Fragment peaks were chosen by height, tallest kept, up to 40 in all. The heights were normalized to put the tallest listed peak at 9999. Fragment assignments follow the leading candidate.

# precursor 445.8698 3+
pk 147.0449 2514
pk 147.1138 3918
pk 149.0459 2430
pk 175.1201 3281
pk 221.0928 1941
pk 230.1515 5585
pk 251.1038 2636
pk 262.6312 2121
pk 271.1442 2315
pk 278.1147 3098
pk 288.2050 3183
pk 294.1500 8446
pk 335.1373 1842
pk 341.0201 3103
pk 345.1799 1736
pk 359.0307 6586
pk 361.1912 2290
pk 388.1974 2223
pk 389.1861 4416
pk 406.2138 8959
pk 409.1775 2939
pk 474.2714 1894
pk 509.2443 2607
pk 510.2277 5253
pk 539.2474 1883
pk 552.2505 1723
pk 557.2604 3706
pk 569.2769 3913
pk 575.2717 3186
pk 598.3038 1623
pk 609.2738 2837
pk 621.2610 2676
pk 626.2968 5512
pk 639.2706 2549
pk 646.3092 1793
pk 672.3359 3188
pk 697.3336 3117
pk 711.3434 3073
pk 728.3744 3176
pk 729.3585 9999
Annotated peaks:
y1: 147.1138
y2: 294.1500
y3: 409.1775
y4: 510.2277
y5: 639.2706
b3: 406.2138
b4: 569.2769
b5: 626.2968
b6: 697.3336
y2-CH4SO: 230.1515
y3-CH4SO: 345.1799
y5-CH4SO: 575.2717
y5-H2O: 621.2610
y6-CH4SO: 646.3092
b3-H2O: 388.1974
b3-NH3: 389.1861
b4-NH3: 552.2505
b5-NH3: 609.2738
a5: 598.3038
internal YG: 221.0928
internal YN: 278.1147
internal NYG: 335.1373
Interpretation: KYNYGAETN(deam)M(ox)K [high, 99%]
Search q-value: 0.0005
From protein: Egg-specific protein (693022, Q17219)
Protein's organism: Bombyx mori
Order not fixed by the main ion series: K1-N3

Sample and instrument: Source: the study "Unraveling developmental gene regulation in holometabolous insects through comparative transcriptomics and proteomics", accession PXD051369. The sample comes from Bombyx mori. The sample: material: whole animal; time: egg, freshly laid (white); stage: egg. The peptides result from digestion with trypsin. The instrument was Orbitrap Exploris 480, and the fragmentation method was HCD.